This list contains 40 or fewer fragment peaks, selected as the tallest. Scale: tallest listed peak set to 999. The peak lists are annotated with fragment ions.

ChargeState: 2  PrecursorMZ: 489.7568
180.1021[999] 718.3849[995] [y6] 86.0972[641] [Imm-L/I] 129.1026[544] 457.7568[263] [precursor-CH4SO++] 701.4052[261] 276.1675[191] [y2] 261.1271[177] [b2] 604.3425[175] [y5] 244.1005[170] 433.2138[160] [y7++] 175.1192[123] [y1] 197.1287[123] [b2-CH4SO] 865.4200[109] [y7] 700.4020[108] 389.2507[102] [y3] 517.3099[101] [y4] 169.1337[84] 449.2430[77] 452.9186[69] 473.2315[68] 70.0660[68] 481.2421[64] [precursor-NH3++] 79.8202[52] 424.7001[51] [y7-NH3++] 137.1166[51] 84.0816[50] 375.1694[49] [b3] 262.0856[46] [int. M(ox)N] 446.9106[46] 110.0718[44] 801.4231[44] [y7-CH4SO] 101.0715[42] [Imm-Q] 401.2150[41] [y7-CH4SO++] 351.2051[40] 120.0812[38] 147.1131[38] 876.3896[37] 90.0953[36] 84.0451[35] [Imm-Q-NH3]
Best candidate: LM(ox)NSQITR
P(correct): 99%
Other contenders: none
Modifications: oxidation on M2
Monoisotopic mass: 977.4964 Da
Cleavages seen: 7 of 7
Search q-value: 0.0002
From protein: non-specific serine/threonine protein kinase (Pak3, A0A0B4KGS4)
Position in protein: 51-58
Organism: Drosophila melanogaster
Measured neutral mass: 977.499 Da
Residues whose order the peaks leave open: none

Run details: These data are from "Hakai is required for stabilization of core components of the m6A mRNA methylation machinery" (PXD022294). The biological source of the sample is Drosophila melanogaster. The enzyme used for digestion was trypsin. Spectra from Q Exactive Plus, fragmentation method HCD.